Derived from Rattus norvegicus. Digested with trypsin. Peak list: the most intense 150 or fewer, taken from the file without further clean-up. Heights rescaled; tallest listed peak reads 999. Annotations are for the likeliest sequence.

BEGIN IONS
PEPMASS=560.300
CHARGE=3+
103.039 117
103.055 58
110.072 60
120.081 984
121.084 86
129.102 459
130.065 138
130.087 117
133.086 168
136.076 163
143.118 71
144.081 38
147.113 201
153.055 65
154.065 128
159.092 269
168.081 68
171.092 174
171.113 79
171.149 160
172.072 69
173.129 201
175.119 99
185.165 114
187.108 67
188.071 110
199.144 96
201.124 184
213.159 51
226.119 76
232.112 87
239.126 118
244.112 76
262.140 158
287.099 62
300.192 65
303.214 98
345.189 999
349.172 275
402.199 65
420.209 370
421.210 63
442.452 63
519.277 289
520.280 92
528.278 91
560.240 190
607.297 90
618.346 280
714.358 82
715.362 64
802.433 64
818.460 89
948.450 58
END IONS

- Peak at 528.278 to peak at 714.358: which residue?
  For a gap of 186.080, the match is tryptophan (W), with residue mass 186.079.

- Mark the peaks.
  120.081 (immonium F) | 121.084 (immonium F isotope) | 129.102 (y1-H2O) | 130.087 (y1-NH3) | 143.118 (int. VA-CO) | 147.113 (y1) | 159.092 (immonium W) | 171.113 (int. VA) | 171.149 (int. VV-CO) | 172.072 (int. NG) | 173.129 (int. SI-CO) | 185.165 (int. IV-CO) | 199.144 (int. VV) | 201.124 (int. SI) | 213.159 (int. IV) | 262.140 (y2) | 287.099 (int. NGD) | 300.192 (int. SIV) | 349.172 (y3) | 402.199 (y4-H2O) | 420.209 (y4) | 421.210 (y4 isotope) | 519.277 (y5) | 520.280 (y5 isotope) | 528.278 (b5) | 618.346 (y6) | 714.358 (b6) | 715.362 (b6 isotope) | 818.460 (y8) | 948.450 (b8)

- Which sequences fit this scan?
  KLNGDWFSIVVASDK - almost certain, 99%

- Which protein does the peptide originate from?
  Major urinary protein 5 (Mup4l1, A0A096MIX6), residues 33 to 47; number of other genes with the same peptide: 5.